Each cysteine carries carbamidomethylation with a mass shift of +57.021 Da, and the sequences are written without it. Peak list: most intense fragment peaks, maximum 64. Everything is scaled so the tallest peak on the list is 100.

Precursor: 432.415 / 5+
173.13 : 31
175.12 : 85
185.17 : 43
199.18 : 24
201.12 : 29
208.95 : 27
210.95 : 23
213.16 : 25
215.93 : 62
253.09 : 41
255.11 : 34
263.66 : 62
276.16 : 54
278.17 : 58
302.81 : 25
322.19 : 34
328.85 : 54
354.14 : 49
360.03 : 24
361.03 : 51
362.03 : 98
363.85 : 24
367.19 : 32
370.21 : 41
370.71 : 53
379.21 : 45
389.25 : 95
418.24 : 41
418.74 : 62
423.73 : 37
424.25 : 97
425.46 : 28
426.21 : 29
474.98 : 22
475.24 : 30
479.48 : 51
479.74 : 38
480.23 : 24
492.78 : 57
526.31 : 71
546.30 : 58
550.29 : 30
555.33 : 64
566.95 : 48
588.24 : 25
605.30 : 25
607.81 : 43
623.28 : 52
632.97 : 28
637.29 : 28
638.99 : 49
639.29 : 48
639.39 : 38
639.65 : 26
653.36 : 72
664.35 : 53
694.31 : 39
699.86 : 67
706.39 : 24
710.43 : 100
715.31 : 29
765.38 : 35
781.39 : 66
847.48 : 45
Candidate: SGVTDHYALDDHHALHLTR
Chance of being right: 0.99
Molecular formula: C93H140N30O30; Monoisotopic mass: 2157.0352 Da; Source protein: Methylcrotonoyl-CoA carboxylase beta chain, mitochondrial (Mccc2, Q3ULD5); Protein positions: 270-288; Protein's organism: Mus musculus; Observed mass: 2157.039 Da; Residues the ladder does not order: S1-V3
Peak labels: 173.13: internal-VT-CO, 175.12: y1, 201.12: internal-VT, 253.09: internal-DH, 263.66: y4 2+, 276.16: y2, 322.19: internal-HAL, 328.85: y8 3+, 354.14: internal-TDH, 367.19: y9 3+, 389.25: y3, 424.25: y7 2+, 492.78: y8 2+, 526.31: y4, 550.29: y9 2+, 566.95: y14 3+, 605.30: y15 3+, 607.81: y10 2+, 638.99: y16 3+, 639.39: y5, 664.35: y11 2+, 699.86: y12 2+, 710.43: y6, 781.39: y13 2+, 847.48: y7

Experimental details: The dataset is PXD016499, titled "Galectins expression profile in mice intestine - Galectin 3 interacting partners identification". The material is from Mus musculus. Jejunum enterocyte lysates (Triton X-100/NP40); lactose-agarose pull-down with on-bead trypsin/LysC digestion, or Gal3-His Ni-NTA pull-down, SDS-PAGE band, in-gel digestion, StageTip desalting; nanoLC-MS/MS on Q Exactive HF-X or Orbitrap Fusion. Sample details: strain: C57BL/6; material: jejunum enterocytes. Proteolysis was carried out with trypsin. Method used for fragmentation: HCD.